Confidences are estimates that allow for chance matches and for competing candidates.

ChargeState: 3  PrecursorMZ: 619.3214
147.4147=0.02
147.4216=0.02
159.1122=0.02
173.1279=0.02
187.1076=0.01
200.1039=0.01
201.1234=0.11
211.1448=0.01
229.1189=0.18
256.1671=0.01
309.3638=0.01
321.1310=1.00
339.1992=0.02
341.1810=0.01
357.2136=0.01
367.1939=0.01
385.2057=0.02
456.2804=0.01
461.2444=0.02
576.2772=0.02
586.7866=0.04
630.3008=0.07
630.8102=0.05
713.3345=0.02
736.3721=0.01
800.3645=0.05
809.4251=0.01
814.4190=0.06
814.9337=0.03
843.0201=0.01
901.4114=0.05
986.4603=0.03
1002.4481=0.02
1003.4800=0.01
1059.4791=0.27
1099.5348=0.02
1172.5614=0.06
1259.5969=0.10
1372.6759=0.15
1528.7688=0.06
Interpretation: VEVGVISLGTTSHDGTQR
P(correct): 0.99
Theoretical neutral mass: 1854.9436 Da; Error: -0.6 ppm; Bond coverage: 13 of 17; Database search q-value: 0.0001; Neutral mass: 1854.942 Da; Stretches of unproven order: V1-E2, G15-R18
Assignments: 201.1234 a2, 229.1189 b2, 256.1671 int(VGV), 357.2136 a4, 367.1939 b4-H2O, 385.2057 b4, 461.2444 y4, 576.2772 y5, 586.7866 y11++, 630.3008 y12++, 713.3345 y6, 736.3721 y14++, 800.3645 y7, 814.4190 y16++, 901.4114 y8, 1002.4481 y9, 1059.4791 y10, 1172.5614 y11, 1259.5969 y12, 1372.6759 y13, 1528.7688 y15

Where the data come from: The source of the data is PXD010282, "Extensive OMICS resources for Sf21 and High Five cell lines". Species listed for the study: Spodoptera frugiperda and Trichoplusia ni. Conditions of this sample: strain: High Five; material: cells; extract: tryptic peptides, high pH reversed-phase prefractionated; method: MaxQuant Andromeda peak list, HCD FTMS. For digestion, trypsin was used. Multiply charged fragments may be listed at their singly charged m/z, since the data were charge-deconvoluted.